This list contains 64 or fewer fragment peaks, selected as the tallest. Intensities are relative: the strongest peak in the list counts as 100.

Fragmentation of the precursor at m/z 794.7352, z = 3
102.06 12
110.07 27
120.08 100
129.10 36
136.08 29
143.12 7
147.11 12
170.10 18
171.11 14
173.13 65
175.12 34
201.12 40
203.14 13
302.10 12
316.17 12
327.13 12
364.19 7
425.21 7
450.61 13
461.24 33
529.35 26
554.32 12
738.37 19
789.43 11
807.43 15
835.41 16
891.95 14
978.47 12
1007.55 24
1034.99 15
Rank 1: SLLNGDIGEC[+57.0215]TDRAHVDIQLR, 90%
Mods: carbamidomethylation on C10 | Precursor error: +3.4 ppm | Share of listed intensity explained: 39% | Cleavages seen: 7 of 20 | Measured neutral mass: 2381.184 Da | Order not shown by the fragments: S1-L2, N4-D6, G8-D12, R13-D17, I18-L20
Peak identities:
102.06 12 Imm-E
110.07 27 Imm-H
120.08 100 unassigned
129.10 36 unassigned
136.08 29 unassigned
143.12 7 unassigned
147.11 12 unassigned
170.10 18 unassigned
171.11 14 unassigned
173.13 65 a2
175.12 34 y1
201.12 40 b2
203.14 13 unassigned
302.10 12 unassigned
316.17 12 unassigned
327.13 12 unassigned
364.19 7 unassigned
425.21 7 unassigned
450.61 13 unassigned
461.24 33 unassigned
529.35 26 y4
554.32 12 y9++
738.37 19 unassigned
789.43 11 unassigned
807.43 15 unassigned
835.41 16 y14++
891.95 14 y15++
978.47 12 unassigned
1007.55 24 unassigned
1034.99 15 y18++

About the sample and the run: Species of origin: Equus caballus. Synovial fluid from horses with varying osteoarthritis severity was analysed by label-free proteomics, both native and after ProteoMiner depletion. The study aims to find protein markers that stratify osteoarthritis severity. Recorded for this sample: material: synovial fluid; extract: ProteoMiner depleted. The digest was prepared with trypsin. The mass spectrometer was Q Exactive.